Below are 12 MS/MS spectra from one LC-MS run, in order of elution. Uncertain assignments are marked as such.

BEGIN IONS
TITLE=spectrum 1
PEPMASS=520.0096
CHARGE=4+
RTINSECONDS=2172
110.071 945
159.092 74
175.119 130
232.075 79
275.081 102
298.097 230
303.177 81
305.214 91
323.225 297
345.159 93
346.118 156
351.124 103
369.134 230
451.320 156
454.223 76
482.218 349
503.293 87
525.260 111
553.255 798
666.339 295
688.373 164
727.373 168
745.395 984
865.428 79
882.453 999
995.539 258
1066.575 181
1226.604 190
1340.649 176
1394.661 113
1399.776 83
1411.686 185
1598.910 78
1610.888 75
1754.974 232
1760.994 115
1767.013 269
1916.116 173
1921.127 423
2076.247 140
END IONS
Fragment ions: 175.119 (y(1)), 303.177 (y(2)), 503.293 (y(4)), 688.373 (y(6)), 745.395 (y(7)), 882.453 (y(8)), 995.539 (y(9)), 1066.575 (y(10)), 1226.604 (y(11)), 1340.649 (y(12)), 1411.686 (y(13)), 298.097 (b(2)), 369.134 (b(3)), 482.218 (b(4)), 553.255 (b(5)), 666.339 (b(6)), 865.428 (y(8)-17), 1394.661 (y(13)-17), 351.124 (b(3)-18), 454.223 (a(4)), 525.260 (a(5)), 232.075 (internal C[+57.0215]A), 275.081 (internal NC[+57.0215]), 345.159 (internal C[+57.0215]AL), 346.118 (internal ANC[+57.0215]), 110.071 (immonium H)
Match: HC[+57.0215]ALALANC[+57.0215]ALHGGQTVQR [0.99]
Formula: C85H141N31O26S2
Organism: Rattus norvegicus

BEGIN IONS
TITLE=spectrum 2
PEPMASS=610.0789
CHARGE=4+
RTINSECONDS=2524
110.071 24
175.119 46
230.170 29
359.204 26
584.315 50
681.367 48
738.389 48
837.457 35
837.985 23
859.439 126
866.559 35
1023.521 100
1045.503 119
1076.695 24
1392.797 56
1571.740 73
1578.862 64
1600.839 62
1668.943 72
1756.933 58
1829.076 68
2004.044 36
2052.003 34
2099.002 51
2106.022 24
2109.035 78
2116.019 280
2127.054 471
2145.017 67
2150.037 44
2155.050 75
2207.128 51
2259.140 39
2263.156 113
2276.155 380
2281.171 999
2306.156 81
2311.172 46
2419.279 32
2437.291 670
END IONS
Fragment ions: 175.119 (y(1)), 359.204 (y(3)), 584.315 (y(5)), 681.367 (y(6)), 738.389 (y(7)), 837.457 (y(8)), 1045.503 (y(10)), 1571.740 (y(16)), 2004.044 (y(17)), 866.559 (b(2)), 1076.695 (b(4)), 1392.797 (b(8)), 1600.839 (b(10)), 1756.933 (b(12)), 2437.291 (prec)
Match: [+304.2071]-EK[+304.2071]PLSGGDGEVGPPQPSR plus a sodium ion in place of a proton (+21.982 Da), site not determined [0.90]
Organism: Rattus norvegicus

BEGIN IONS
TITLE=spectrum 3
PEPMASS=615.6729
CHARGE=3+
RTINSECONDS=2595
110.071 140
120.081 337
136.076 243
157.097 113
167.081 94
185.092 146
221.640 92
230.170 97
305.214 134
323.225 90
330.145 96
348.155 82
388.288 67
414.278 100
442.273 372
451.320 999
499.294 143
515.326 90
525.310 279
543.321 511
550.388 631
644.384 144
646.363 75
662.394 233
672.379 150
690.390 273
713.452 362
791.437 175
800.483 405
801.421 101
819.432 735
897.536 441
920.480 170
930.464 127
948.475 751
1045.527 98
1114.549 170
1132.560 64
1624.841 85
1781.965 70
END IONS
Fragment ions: 451.320 (y(1)), 550.388 (y(2)), 713.452 (y(3)), 800.483 (y(4)), 897.536 (y(5)), 442.273 (b(1)), 221.640 (b(1)(2+)), 543.321 (b(2)), 690.390 (b(3)), 819.432 (b(4)), 948.475 (b(5)), 1045.527 (b(6)), 1132.560 (b(7)), 525.310 (b(2)-18), 672.379 (b(3)-18), 801.421 (b(4)-18), 930.464 (b(5)-18), 1114.549 (b(7)-18), 414.278 (a(1)), 515.326 (a(2)), 662.394 (a(3)), 791.437 (a(4)), 920.480 (a(5)), 157.097 (internal PS-28), 167.081 (internal PS-18), 185.092 (internal PS), 330.145 (internal PSY-18), 348.155 (internal PSY), 110.071 (immonium H), 120.081 (immonium F), 136.076 (immonium Y), 305.214 (tag ion)
Match: [+304.2071]-HTFEEPSYVK[+304.2071] [0.99]
Formula: C73[13C]14H131N15[15N]4O24
Peptide ends: one end was not made by the enzyme

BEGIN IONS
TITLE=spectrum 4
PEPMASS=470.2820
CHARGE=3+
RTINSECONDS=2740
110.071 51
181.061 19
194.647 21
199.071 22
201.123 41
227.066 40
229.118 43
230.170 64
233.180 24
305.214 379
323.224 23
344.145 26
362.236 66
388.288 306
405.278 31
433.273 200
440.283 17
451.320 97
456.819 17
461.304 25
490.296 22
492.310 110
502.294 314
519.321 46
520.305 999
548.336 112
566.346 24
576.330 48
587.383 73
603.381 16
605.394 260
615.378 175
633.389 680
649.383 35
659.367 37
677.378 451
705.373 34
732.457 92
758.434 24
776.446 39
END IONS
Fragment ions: 451.320 (y(1)), 566.346 (y(2)), 677.378 (y(3)), 776.446 (y(4)), 362.236 (b(1)), 433.273 (b(2)), 520.305 (b(3)), 633.389 (b(4)), 732.457 (b(5)), 548.336 (y(2)-18), 659.367 (y(3)-18), 758.434 (y(4)-18), 502.294 (b(3)-18), 615.378 (b(4)-18), 405.278 (a(2)), 492.310 (a(3)), 605.394 (a(4)), 199.071 (internal E[-18.0106]D-28), 201.123 (internal SI), 227.066 (internal E[-18.0106]D), 305.214 (tag ion)
Match: [+304.2071]-GASIVE[-18.0106]DK[+304.2071] [0.55]; or [+304.2071]-GASIVED[-18.0106]K[+304.2071] [0.35]
Positional isomers that this scan does not fully resolve.
Organism: Rattus norvegicus

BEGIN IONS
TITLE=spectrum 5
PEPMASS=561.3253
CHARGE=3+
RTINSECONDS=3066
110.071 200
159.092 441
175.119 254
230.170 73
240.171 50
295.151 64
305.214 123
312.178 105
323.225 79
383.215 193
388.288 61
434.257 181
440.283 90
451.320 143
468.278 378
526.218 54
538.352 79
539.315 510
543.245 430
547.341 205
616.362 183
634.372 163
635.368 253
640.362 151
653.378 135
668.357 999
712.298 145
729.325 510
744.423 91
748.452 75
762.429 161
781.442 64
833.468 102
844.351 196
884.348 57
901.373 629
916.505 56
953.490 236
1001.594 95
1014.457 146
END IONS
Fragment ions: 451.320 (y(1)), 538.352 (y(2)), 653.378 (y(3)), 434.257 (b(1)), 547.341 (b(2)), 634.372 (b(3)), 762.429 (b(4)), 833.468 (b(5)), 916.505 (b(6)), 635.368 (y(3)-18), 748.452 (y(4)-18), 616.362 (b(3)-18), 744.423 (b(4)-18), 305.214 (tag ion)
Match: [+304.2071]-ELSQAT[-18.0106]IDSK[+304.2071] [0.55]; or [+304.2071]-ELSQATID[-18.0106]SK[+304.2071] [0.25]; or anything else [0.20]
Positional isomers that this scan does not fully resolve.
Organism: Rattus norvegicus

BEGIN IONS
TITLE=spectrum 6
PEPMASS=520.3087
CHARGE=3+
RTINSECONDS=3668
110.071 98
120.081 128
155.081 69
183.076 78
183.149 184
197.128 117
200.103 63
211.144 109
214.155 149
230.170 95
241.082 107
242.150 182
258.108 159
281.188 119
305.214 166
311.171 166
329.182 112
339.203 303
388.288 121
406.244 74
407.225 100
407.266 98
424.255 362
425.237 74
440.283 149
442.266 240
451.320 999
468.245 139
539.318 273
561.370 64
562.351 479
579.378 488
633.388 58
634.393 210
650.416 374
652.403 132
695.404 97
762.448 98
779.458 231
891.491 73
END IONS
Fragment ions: 451.320 (y(1)), 579.378 (y(2)), 650.416 (y(3)), 779.458 (y(4)), 242.150 (b(2)), 329.182 (b(3)), 442.266 (b(4)), 539.318 (b(5)), 652.403 (b(6)), 561.370 (y(2)-18), 562.351 (y(2)-17), 633.388 (y(3)-17), 311.171 (b(3)-18), 424.255 (b(4)-18), 425.237 (b(4)-17), 634.393 (b(6)-18), 762.448 (b(7)-18), 891.491 (b(8)-18), 214.155 (a(2)), 183.149 (internal LP-28), 200.103 (internal AQ), 211.144 (internal LP), 258.108 (internal QE), 339.203 (internal PLQ), 468.245 (internal PLQE), 305.214 (tag ion)
Match: QLSLPLQEAQK[+304.2071] [0.99]
Formula: C63[13C]7H120N16[15N]2O21
Organism: Rattus norvegicus

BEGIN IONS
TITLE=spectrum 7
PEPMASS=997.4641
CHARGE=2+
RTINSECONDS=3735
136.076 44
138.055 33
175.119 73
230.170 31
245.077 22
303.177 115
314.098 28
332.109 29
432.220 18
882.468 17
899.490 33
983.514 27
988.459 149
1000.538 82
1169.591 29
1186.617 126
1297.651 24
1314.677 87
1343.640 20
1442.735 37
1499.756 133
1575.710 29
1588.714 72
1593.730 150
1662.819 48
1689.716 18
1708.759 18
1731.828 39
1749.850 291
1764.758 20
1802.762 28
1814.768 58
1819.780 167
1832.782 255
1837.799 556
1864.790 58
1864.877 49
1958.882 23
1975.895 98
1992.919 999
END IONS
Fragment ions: 175.119 (y(1)), 303.177 (y(2)), 432.220 (y(3)), 1819.780 (b(12)), 1802.762 (b(12)-17), 988.459 (prec-18(2+)), 136.076 (immonium Y)
Match: [+304.2071]-EDSYGQQWTYEQR [0.40]; or anything else [0.60]

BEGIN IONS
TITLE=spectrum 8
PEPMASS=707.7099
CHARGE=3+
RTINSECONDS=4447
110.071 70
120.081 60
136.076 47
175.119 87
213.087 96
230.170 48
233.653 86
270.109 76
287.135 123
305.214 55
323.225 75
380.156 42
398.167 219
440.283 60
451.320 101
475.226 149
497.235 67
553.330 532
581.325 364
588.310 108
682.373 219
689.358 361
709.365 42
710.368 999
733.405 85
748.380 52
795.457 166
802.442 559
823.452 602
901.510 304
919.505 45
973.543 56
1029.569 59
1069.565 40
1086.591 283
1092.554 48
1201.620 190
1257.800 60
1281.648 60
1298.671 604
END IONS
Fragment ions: 175.119 (y(1)), 733.405 (b(4)), 919.505 (b(6)), 901.510 (b(6)-18), 305.214 (tag ion)
Match: [+304.2071]-EVAEVSPMSAAN[+0.9840]ISIAAR [0.25]; or [+304.2071]-EVAEVSPMSAANISIAAR picked at isotope +1 [0.20]; or [+304.2071]-ERRDSGVGASLTRPC[+57.0215]R [0.05]; or anything else [0.50]

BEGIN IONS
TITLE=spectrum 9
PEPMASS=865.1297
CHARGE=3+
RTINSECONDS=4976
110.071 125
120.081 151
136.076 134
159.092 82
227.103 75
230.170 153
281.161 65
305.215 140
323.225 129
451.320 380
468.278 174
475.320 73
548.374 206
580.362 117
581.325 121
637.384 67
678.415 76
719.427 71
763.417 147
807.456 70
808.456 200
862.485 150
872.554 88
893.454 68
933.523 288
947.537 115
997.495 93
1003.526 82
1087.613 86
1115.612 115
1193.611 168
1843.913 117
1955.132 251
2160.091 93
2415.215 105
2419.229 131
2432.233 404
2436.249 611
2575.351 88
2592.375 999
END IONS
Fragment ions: 451.320 (y(1)), 580.362 (y(2)), 637.384 (y(3)), 1843.913 (b(13)), 862.485 (y(5)-17), 136.076 (immonium Y), 305.215 (tag ion)
Match: [+304.2071]-QGQIDNQYQSLLELGEK[+304.2071], carrying a sodium ion in place of a proton (+21.982 Da) at an undetermined site [0.40]; or anything else [0.60]

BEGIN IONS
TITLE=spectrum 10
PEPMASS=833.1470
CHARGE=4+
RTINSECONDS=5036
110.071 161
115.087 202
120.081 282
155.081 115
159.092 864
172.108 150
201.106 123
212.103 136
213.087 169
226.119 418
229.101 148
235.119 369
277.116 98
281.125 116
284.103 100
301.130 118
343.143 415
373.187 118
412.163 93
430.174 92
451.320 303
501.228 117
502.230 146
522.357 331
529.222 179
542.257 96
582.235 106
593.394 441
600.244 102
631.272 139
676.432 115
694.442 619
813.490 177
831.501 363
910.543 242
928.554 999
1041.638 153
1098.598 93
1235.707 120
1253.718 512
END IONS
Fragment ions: 451.320 (y(1)), 522.357 (y(2)), 593.394 (y(3)), 694.442 (y(4)), 831.501 (y(5)), 928.554 (y(6)), 1041.638 (y(7)), 1253.718 (y(9)), 676.432 (y(4)-18), 813.490 (y(5)-18), 910.543 (y(6)-18), 1235.707 (y(9)-18), 600.244 (b(7)-18), 155.081 (internal GP), 201.106 (internal MP-28), 212.103 (internal NP), 213.087 (internal PD), 226.119 (internal PQ), 229.101 (internal MP), 235.119 (internal PH), 277.116 (internal FE), 301.130 (internal NW), 343.143 (internal PMN), 373.187 (internal PQF), 412.163 (internal EWN-18), 430.174 (internal EWN), 502.230 (internal PQFE), 529.222 (internal PMNW), 631.272 (internal PQFEE), 110.071 (immonium H), 120.081 (immonium F), 159.092 (immonium W)
Match: STSGPGMPMNWPQFEEWNPDLPHTAAK[+304.2071] [0.90]
Formula: C143[13C]7H218N36[15N]2O44S2
Organism: Rattus norvegicus

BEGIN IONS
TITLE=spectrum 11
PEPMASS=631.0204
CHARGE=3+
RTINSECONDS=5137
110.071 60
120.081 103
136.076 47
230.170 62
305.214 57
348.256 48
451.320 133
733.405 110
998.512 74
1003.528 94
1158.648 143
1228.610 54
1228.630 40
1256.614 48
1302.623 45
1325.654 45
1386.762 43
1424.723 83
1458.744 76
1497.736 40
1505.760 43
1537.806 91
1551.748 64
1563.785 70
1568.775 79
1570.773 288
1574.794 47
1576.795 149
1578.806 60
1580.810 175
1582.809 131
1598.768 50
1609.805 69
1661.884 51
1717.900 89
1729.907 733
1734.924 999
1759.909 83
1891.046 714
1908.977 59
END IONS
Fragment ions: 451.320 (y(1)), 1158.648 (y(7)), 1386.762 (y(9)), 733.405 (b(4)), 1256.614 (b(8)), 348.256 (a(1)), 1891.046 (prec), 305.214 (tag ion)
Match: [+304.2071]-AEIDLVC[+57.0215]ELAK[+304.2071], carrying a sodium ion in place of a proton (+21.982 Da) at an undetermined site [0.35]; or anything else [0.65]

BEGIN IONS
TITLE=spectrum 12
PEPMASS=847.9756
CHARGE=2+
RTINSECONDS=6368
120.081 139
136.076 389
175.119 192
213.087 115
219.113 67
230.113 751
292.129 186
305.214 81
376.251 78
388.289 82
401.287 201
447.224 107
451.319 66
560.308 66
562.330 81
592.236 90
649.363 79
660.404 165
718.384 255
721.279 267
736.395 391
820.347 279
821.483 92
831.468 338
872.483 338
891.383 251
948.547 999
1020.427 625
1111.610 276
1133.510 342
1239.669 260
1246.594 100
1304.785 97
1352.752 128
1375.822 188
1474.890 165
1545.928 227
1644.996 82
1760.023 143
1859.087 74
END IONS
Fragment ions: 230.113 (y(2)), 376.251 (b(1)), 562.330 (b(2)), 649.363 (b(3)), 736.395 (b(4)), 948.547 (b(6)), 1111.610 (b(7)), 1239.669 (b(8)), 1352.752 (b(9)), 213.087 (y(2)-17), 718.384 (b(4)-18), 831.468 (b(5)-18), 292.129 (internal YQ), 136.076 (immonium Y), 305.214 (tag ion)
Match: [+304.2071]-AWSSIVYQLIPN [0.99]
Formula: C74[13C]7H124N16[15N]2O21
Peptide ends: one end was not made by the enzyme

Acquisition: The origin of the sample is Rattus norvegicus. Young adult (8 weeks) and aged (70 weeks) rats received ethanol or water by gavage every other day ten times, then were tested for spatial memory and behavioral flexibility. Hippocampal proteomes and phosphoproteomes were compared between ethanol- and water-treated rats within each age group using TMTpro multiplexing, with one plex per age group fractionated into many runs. Sample details: material: hippocampus; time: young adult (8 weeks old at start); tmt mix: ethanol gavage and water gavage rats; fraction: 22. Digested with trypsin. The measurements were made on Q Exactive HF.